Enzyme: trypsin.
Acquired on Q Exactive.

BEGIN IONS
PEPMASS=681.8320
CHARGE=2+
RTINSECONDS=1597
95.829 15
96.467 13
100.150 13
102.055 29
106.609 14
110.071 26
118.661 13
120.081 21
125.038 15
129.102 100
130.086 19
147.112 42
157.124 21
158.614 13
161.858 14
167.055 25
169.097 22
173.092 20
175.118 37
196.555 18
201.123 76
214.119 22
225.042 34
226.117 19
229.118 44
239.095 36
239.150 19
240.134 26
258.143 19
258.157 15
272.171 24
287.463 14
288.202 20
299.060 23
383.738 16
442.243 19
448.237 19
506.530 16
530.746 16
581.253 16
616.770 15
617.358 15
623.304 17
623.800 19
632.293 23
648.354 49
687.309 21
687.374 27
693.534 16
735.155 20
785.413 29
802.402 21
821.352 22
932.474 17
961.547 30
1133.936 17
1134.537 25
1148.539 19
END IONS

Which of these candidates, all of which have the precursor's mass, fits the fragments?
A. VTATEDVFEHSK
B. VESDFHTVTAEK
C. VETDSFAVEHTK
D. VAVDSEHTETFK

B

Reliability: very high
Identified fragments:
ion	m/z
imm E	102.055
imm H	110.071
imm F	120.081
y1-H2O	129.102
y1-NH3	130.086
y1	147.112
a2	201.123
b2	229.118
y2-H2O	258.143
y4	448.237
y11 2+	632.293
y6	648.354
y7	785.413
y8	932.474
y10	1134.537